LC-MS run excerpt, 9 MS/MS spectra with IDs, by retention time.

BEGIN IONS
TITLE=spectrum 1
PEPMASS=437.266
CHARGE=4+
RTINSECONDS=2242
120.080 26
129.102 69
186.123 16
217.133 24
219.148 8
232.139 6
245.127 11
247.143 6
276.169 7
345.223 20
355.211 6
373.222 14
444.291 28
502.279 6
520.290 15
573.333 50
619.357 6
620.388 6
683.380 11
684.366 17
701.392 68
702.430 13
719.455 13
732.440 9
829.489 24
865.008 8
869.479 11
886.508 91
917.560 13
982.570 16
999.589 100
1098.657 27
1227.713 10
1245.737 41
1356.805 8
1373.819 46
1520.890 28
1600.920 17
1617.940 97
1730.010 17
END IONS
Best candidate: KPFKFVLGKQEVIRG (99%)
Mods: none | Residues the ladder does not order: R14-G15
Annotated peaks: 999.589 = y9, 1617.940 = y14, 886.508 = y8, 701.392 = y6, 573.333 = y5, 1373.819 = y12, 1245.737 = y11, 444.291 = y4, 1520.890 = y13, 1098.657 = y10, 120.080 = F immonium, 829.489 = y7, 217.133 = PF-CO internal, 345.223 = y3, 684.366 = y6-NH3, 1600.920 = y14-NH3, 982.570 = y9-NH3, 186.123 = GK internal, 520.290 = PFKF internal, 373.222 = b3, 917.560 = b8, 869.479 = y8-NH3, 683.380 = y6-H2O, 245.127 = PF internal, 1227.713 = y11-H2O, 732.440 = PFKFVL internal, 219.148 = FV-CO internal, 1356.805 = y12-NH3, 276.169 = FK internal, 355.211 = b3-H2O, 232.139 = y2, 619.357 = PFKFV internal, 247.143 = FV internal

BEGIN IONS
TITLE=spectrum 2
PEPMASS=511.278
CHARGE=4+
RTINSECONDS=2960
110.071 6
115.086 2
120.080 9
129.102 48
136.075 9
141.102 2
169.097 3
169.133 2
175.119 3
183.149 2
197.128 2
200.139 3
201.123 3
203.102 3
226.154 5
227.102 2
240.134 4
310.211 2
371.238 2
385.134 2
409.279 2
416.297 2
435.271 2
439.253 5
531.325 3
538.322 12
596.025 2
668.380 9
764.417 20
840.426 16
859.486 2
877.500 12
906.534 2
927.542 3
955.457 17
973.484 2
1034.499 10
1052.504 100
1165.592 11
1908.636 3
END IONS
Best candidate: VPIVEPEILPDGDHDLKR (99%)
Mods: none | Residues the ladder does not order: V1-P2, P6-E7, G12-D13, L16-K17
Annotated peaks: 1052.504 = y9, 764.417 = b7, 955.457 = y8, 840.426 = y7, 877.500 = b8, 538.322 = b5, 1165.592 = y10, 1034.499 = y9-H2O, 668.380 = y5, 110.071 = H immonium, 439.253 = PIVE internal, 175.119 = y1, 531.325 = y4, 200.139 = y3-NH3++, 416.297 = y3, 310.211 = b3, 409.279 = b4, 385.134 = PDGD internal, 227.102 = EP internal, 859.486 = b8-H2O, 197.128 = b2, 169.133 = a2

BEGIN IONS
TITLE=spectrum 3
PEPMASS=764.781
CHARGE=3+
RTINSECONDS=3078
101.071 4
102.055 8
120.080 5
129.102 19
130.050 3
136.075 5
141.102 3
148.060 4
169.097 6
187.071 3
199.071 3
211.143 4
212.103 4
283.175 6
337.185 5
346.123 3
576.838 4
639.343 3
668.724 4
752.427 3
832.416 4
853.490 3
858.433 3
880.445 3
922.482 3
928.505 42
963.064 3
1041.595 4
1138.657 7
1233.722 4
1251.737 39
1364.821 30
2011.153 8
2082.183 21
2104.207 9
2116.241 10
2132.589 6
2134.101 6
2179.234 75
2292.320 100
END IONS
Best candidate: IPASTGAAKAVGKVIPELNGKLTG (90%)
Mods: none | Residues the ladder does not order: S4-K13, P16-L22, T23-G24
Annotated peaks: 2292.320 = prec, 2179.234 = y23, 928.505 = y9, 1251.737 = b14, 1364.821 = b15, 2082.183 = y22, 2116.241 = b22, 2011.153 = y21, 102.055 = E immonium, 169.097 = PA internal, 576.838 = b13++, 1041.595 = y10, 211.143 = b2, 1233.722 = b14-H2O, 639.343 = PELNGK internal, 141.102 = PA-CO internal

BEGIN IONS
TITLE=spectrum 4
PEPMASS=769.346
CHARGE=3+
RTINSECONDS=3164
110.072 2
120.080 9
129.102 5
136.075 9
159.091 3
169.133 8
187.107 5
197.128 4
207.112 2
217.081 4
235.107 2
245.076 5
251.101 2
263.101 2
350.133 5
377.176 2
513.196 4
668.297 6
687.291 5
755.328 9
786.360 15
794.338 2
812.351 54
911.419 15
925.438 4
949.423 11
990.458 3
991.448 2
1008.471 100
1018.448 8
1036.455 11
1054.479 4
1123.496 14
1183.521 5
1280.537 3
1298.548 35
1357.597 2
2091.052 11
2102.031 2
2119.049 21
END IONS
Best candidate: DEEGKGAVYSFDPVGSYQRDS (99%)
Mods: none | Residues the ladder does not order: D1-E2, E3-A7, Y17-Q18, R19-S21
Annotated peaks: 1008.471 = y9, 812.351 = y7, 1298.548 = b12, 786.360 = b8, 911.419 = y8, 1123.496 = y10, 949.423 = b9, 1036.455 = b10, 120.080 = F immonium, 136.075 = Y immonium, 755.328 = y6, 1018.448 = b10-H2O, 169.133 = PV-CO internal, 668.297 = y5, 687.291 = b7, 350.133 = SFD internal, 245.076 = b2, 1183.521 = b11, 513.196 = YSFD internal, 197.128 = PV internal, 217.081 = a2, 990.458 = y9-H2O, 1280.537 = b12-H2O, 235.107 = SF internal, 991.448 = y9-NH3, 1357.597 = y12, 263.101 = FD internal, 377.176 = y3, 794.338 = y7-H2O, 251.101 = YS internal, 207.112 = SF-CO internal

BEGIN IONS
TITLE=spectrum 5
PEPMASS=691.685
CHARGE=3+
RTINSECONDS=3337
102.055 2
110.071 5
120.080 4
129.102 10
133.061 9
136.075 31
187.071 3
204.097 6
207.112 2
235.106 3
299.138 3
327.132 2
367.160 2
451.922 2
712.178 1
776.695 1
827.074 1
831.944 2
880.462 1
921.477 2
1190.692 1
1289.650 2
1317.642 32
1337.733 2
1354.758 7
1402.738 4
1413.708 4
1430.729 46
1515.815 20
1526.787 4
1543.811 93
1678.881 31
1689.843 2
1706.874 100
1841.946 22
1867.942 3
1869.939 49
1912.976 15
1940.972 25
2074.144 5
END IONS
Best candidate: RRHPYFYAPELLYYAN (90%)
Mods: none | Residues the ladder does not order: R1-E10
Annotated peaks: 1706.874 = b13, 1543.811 = b12, 1869.939 = b14, 1430.729 = b11, 1317.642 = b10, 1678.881 = a13, 136.075 = Y immonium, 1940.972 = b15, 1841.946 = a14, 1515.815 = a12, 1912.976 = a15, 133.061 = y1, 204.097 = y2, 110.071 = H immonium, 120.080 = F immonium, 1402.738 = a11, 1526.787 = b12-NH3, 1413.708 = b11-NH3, 187.071 = y2-NH3, 235.106 = YA internal, 299.138 = YY-CO internal, 102.055 = E immonium, 1689.843 = b13-NH3, 1289.650 = a10, 367.160 = y3, 207.112 = YA-CO internal, 327.132 = YY internal

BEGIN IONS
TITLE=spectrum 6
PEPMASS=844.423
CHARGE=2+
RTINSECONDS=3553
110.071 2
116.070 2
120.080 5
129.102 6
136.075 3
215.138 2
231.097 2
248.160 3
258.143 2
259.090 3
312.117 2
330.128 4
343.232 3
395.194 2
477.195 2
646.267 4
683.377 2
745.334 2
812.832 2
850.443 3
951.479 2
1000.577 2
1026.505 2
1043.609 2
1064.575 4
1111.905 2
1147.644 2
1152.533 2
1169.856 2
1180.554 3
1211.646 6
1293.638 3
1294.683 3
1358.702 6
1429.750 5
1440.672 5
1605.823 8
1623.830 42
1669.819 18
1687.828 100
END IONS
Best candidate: EEAFFTLARDIM(ox)TK (99%)
Mods: oxidation on M12 | Residues the ladder does not order: T6-L7, A8-D10, T13-K14
Annotated peaks: 1687.828 = prec, 1211.646 = y10, 1358.702 = y11, 129.102 = y1-H2O, 120.080 = F immonium, 1429.750 = y12, 1440.672 = b12, 1064.575 = y9, 330.128 = b3, 1293.638 = b11, 1180.554 = b10, 850.443 = y7, 248.160 = y2, 259.090 = b2, 312.117 = b3-H2O, 395.194 = y3, 477.195 = b4, 1000.577 = y9-CH4SO, 231.097 = a2, 1147.644 = y10-CH4SO

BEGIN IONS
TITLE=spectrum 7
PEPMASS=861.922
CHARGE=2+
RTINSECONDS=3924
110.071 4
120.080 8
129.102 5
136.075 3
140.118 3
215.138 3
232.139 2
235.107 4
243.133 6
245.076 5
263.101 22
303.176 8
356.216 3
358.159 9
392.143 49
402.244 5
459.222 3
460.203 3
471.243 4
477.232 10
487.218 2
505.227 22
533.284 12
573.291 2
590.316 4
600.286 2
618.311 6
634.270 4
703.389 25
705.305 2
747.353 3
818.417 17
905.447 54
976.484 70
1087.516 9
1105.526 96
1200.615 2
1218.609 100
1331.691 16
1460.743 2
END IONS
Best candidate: FDEILEASDGIMVARG (99%)
Mods: none | Residues the ladder does not order: F1-D2, G10-I11, R15-G16
Annotated peaks: 1218.609 = y12, 1105.526 = y11, 976.484 = y10, 905.447 = y9, 392.143 = b3, 703.389 = y7, 263.101 = b2, 505.227 = b4, 818.417 = y8, 1331.691 = y13, 533.284 = y5, 477.232 = a4, 1087.516 = y11-H2O, 358.159 = DEI internal, 120.080 = F immonium, 303.176 = y3, 618.311 = b5, 243.133 = EI internal, 245.076 = DE internal, 402.244 = y4, 235.107 = a2, 590.316 = a5, 471.243 = DEIL internal, 215.138 = EI-CO internal, 747.353 = b6, 356.216 = EIL internal, 1460.743 = y14, 232.139 = y2, 487.218 = b4-H2O

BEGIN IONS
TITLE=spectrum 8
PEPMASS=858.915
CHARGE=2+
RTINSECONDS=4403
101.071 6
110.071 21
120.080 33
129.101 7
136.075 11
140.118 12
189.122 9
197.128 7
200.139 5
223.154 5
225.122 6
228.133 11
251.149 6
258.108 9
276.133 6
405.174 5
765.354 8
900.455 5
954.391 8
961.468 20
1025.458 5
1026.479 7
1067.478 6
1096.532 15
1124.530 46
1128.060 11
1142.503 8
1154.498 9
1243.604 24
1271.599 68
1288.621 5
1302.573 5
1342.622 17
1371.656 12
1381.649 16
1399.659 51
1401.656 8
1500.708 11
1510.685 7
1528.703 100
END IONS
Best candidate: GGLFSIDRDYFQEIG (99%)
Mods: none | Residues the ladder does not order: G1-L3, S5-I6, D7-D9, I14-G15
Annotated peaks: 1528.703 = b13, 1271.599 = b11, 1399.659 = b12, 1124.530 = b10, 120.080 = F immonium, 1243.604 = a11, 961.468 = b9, 1342.622 = y11, 1381.649 = b12-H2O, 1096.532 = a10, 1371.656 = a12, 136.075 = Y immonium, 1500.708 = a13, 228.133 = b3, 189.122 = y2, 258.108 = QE internal, 1142.503 = y9, 1510.685 = b13-H2O, 276.133 = FQ internal, 101.071 = Q immonium, 405.174 = FQE internal, 200.139 = a3

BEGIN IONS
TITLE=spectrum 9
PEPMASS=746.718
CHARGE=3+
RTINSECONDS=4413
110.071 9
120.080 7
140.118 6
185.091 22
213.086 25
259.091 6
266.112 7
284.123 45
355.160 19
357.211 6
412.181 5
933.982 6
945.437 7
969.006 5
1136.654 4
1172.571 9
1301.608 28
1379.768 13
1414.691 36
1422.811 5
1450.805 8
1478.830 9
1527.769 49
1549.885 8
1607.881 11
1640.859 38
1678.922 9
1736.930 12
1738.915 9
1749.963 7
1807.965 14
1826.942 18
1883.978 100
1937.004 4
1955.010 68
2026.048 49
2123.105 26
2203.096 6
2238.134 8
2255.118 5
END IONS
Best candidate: DPAAGSVILLENLRFHVEEE (99%)
Mods: none | Residues the ladder does not order: S6-V7, N12-L13, R14-E20
Annotated peaks: 1883.978 = y16, 1955.010 = y17, 2026.048 = y18, 1527.769 = y12, 284.123 = b3, 1640.859 = y13, 1414.691 = y11, 1301.608 = y10, 2123.105 = y19, 213.086 = b2, 185.091 = a2, 355.160 = b4, 1826.942 = y15, 1172.571 = y9, 110.071 = H immonium, 2238.134 = prec, 266.112 = b3-H2O, 945.437 = y7, 120.080 = F immonium, 933.982 = y16-NH3++, 357.211 = GSVI internal, 259.091 = y2-H2O, 969.006 = y17-H2O++, 412.181 = b5, 1937.004 = y17-H2O

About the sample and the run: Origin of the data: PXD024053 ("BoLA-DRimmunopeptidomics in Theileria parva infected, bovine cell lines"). Sample organism: Bos taurus. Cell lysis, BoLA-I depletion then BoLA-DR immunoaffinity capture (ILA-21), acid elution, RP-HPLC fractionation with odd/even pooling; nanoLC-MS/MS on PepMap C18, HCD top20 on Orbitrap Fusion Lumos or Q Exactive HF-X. The spectra come from peptides that were not subjected to protease digestion.